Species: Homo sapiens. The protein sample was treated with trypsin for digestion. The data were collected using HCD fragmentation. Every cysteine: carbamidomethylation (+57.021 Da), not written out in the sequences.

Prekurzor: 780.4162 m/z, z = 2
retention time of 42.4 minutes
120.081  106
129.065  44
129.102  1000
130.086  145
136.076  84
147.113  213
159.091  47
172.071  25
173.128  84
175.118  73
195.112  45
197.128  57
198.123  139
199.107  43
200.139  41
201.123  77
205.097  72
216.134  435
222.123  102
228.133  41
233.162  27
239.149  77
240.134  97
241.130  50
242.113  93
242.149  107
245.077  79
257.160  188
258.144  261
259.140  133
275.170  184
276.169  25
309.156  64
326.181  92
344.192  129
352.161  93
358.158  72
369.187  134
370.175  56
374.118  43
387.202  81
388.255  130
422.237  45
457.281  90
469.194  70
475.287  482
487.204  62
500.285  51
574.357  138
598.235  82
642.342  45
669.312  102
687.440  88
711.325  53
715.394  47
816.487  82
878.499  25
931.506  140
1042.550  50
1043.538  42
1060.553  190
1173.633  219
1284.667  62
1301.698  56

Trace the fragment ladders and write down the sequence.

The uncharged mass of the precursor at m/z 780.4162 (2+) is 1558.818 Da.

y series, reading in from the C-terminus, initial value water plus a proton (19.018):
y1 147.113: +128.095 = K
y2 275.170: +128.057 = Q
y3 388.255: +113.085 = L/I
y4 475.287: +87.032 = S
y5 574.357: +99.070 = V
y6 687.440: +113.083 = L/I
y7 816.487: +129.047 = E
y8 931.506: +115.019 = D
y9 1060.553: +129.047 = E
y10 1173.633: +113.080 = L/I
y11 1301.698: +128.065 = Q
From the last y ion to the whole peptide (MH+): 258.13 = a stretch that the mass alone does not identify

Take a proton (1.007) as the start and read the b series from the N-terminus:
b 259.140: +258.133 = a stretch that the mass alone does not identify
b 387.202: +128.062 = Q
b 500.285: +113.083 = L/I

These singly charged ions give only part of the sequence: {258.133}QLEDELVSLQK. L = Leu or Ile.

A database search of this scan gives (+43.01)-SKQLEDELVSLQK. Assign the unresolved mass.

258.133 Da is (+43.01)-SK, whose residues add up to 258.133.
Its calculated mass is 1558.820 Da, and the precursor gives 1558.818.

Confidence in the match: 99%
What each peak is: 129.10 -> y1-H2O; 130.09 -> y1-NH3; 147.11 -> y1; 173.13 -> int. SL-CO; 201.12 -> int. SL; 241.13 -> b2-H2O; 242.11 -> b2-NH3; 242.15 -> int. QL; 245.08 -> int. ED; 257.16 -> y2-H2O; 258.14 -> y2-NH3; 259.14 -> b2; 275.17 -> y2; 369.19 -> b3-H2O; 370.18 -> b3-NH3; 374.12 -> int. EDE; 387.20 -> b3; 388.26 -> y3; 457.28 -> y4-H2O; 475.29 -> y4; 487.20 -> int. LEDE; 500.29 -> b4; 574.36 -> y5; 642.34 -> y11-H2O++; 687.44 -> y6; 715.39 -> y12++; 816.49 -> y7; 931.51 -> y8; 1042.55 -> y9-H2O; 1043.54 -> y9-NH3; 1060.55 -> y9; 1173.63 -> y10; 1284.67 -> y11-NH3; 1301.70 -> y11